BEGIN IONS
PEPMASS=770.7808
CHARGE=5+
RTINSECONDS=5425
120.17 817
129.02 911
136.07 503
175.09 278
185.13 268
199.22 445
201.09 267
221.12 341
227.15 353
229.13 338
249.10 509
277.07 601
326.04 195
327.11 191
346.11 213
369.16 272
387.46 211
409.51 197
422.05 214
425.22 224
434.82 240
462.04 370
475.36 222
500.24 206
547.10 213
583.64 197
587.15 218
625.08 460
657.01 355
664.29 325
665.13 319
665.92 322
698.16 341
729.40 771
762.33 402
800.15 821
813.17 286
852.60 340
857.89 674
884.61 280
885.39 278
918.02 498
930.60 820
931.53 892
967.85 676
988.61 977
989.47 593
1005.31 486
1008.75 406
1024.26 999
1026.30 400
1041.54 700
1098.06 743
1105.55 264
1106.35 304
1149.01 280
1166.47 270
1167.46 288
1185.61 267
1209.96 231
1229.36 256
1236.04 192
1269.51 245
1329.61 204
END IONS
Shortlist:
* FENAAAGNKPEVVEVTFADFDGVLYHVSNPNGDKAK (90%)
Modified residues: none; Calculated monoisotopic mass: 3848.8646 Da; Cleavages seen: 11 of 35; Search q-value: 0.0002; Protein match: Actin-related protein 2/3 complex subunit 2-B (arpc2-b, Q6IRB1); Protein positions: 19-54; Species: Xenopus laevis; Neutral mass: 3848.868 Da
Peak identities: y(3)+ 346.11, y(7)+ 729.40, y(9)+ 930.60, y(11)+ 1166.47, y(12)+ 1329.61, y(15)++ 800.15, y(18)++ 988.61, y(19)++ 1024.26, b(2)+ 277.07, b(4)+ 462.04, b(13)++ 664.29, b(29)+++ 1041.54, y(1)-H2O+ 129.02, y(2)-NH3+ 201.09, y(5)-H2O+ 500.24, b(6)-NH3+ 587.15, a(2)+ 249.10, imm(F) 120.17, imm(Y) 136.07

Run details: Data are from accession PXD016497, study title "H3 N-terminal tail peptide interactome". Sample from Xenopus laevis. Conditions of this sample: material: egg extract; extract: biotinylated H3.3 N-terminal tail peptide pull-down, streptavidin beads. The proteins underwent trypsin digestion. MS2 spectra: HCD, acquired on Orbitrap Fusion. Fragment tolerance: 0.5 m/z.